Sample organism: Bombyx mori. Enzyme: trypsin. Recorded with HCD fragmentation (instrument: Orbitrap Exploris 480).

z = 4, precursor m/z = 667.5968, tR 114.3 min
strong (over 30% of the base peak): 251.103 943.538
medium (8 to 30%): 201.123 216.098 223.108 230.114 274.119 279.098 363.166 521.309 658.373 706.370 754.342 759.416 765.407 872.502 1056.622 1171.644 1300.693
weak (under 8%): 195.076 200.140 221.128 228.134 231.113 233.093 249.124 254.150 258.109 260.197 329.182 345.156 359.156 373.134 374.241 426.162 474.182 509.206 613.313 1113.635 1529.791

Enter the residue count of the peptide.
A total of 23 residues.

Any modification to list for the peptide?
Nope.

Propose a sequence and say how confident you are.
DYFTNLASLLTQEDIALTHFNLK - firm, 99%

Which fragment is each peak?
internal NL-CO (200.140), internal SL (201.123), internal TN (216.098), internal FT-CO (221.128), internal NL (228.134), internal TQ (230.114), internal FT-H2O (231.113), internal FT (249.124), a2 (251.103), internal QE (258.109), y2 (260.197), b2 (279.098), internal TNL (329.182), internal FTN-H2O (345.156), internal TQE (359.156), internal FTN (363.166), internal QED (373.134), y3 (374.241), internal TQED (474.182), b4-H2O (509.206), y4 (521.309), y5 (658.373), y12-NH3^2 (706.370), b6 (754.342), y6 (759.416), y13^2 (765.407), y7 (872.502), y8 (943.538), y9 (1056.622), y10 (1171.644), y11 (1300.693), y13 (1529.791)

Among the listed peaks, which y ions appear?
y2, y3, y4, y5, y6, y7, y8, y9, y10, y11 and y13.

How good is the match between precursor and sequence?
The calculated m/z is 667.5971, so the error is -0.4 ppm.